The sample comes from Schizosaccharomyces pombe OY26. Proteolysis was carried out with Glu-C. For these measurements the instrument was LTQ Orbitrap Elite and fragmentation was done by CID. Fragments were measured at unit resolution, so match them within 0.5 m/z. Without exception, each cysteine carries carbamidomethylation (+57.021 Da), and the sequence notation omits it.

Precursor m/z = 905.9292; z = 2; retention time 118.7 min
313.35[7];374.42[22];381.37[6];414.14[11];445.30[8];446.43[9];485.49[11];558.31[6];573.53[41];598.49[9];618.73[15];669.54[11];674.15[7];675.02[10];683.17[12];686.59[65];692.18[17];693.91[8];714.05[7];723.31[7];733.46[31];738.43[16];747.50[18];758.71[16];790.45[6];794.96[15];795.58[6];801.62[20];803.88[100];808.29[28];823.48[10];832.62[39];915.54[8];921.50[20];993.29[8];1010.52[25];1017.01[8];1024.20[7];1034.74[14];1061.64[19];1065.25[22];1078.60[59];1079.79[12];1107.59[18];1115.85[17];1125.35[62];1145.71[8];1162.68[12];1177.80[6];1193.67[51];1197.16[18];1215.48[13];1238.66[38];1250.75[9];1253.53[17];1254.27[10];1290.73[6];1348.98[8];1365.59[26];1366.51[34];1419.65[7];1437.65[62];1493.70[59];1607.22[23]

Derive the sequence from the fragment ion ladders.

The precursor m/z of 905.9292 at charge 2+ translates to a neutral mass of 1809.844 Da.

Beginning at water plus a proton (19.018), read the y ions from the C-terminus:
y? 446.43: +427.41 = a gap of unknown composition
y? 733.46: +287.03 = a gap that could be M + R, or T + W
y? 1010.52: +277.06 = a gap that could be N + Y
y? 1125.35: +114.83 = D
y? 1238.66: +113.31 = L/I
y? 1366.51: +127.85 = K/Q
y? 1437.65: +71.14 = A
Taking the last y ion from MH+ leaves 373.20 = a gap of unknown composition

Beginning at a proton (1.007), read the b ions from the N-terminus:
b? 374.42: +373.41 = a gap of unknown composition
b? 445.30: +70.88 = A
b? 573.53: +128.23 = K/Q
b? 686.59: +113.06 = L/I
b? 801.62: +115.03 = D
b? 915.54: +113.92 = N
b? 1078.60: +163.06 = Y
b? 1193.67: +115.07 = D
b? 1250.75: +57.08 = G
b? 1365.59: +114.84 = D
b? 1493.70: +128.11 = K/Q
MH+ less water exceeds the last b ion by 299.14, corresponding to a gap that could be L/I + W

From these steps alone: <gap 373.41>A(K/Q)LDNYDGD(K/Q)<gap 299.14>. Any L could be I.

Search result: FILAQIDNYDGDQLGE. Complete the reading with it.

373.41 Da is FIL, whose residues add up to 373.237.
299.14 Da is LGE, whose residues add up to 299.148.
Total: 1809.842 Da calculated, 1809.844 Da from the precursor.

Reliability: 99%
Fragment matches: b3 at 374.42 | b4 at 445.30 | y4 at 446.43 | b5 at 573.53 | b6-17 at 669.54 | b6 at 686.59 | y7 at 733.46 | b7 at 801.62 | b8 at 915.54 | y9 at 1010.52 | b9-17 at 1061.64 | b9 at 1078.60 | b9 M+1 at 1079.79 | y10-18 at 1107.59 | y10 at 1125.35 | b10 at 1193.67 | y11 at 1238.66 | b11 at 1250.75 | b12 at 1365.59 | y12 at 1366.51 | y13-18 at 1419.65 | y13 at 1437.65 | b13 at 1493.70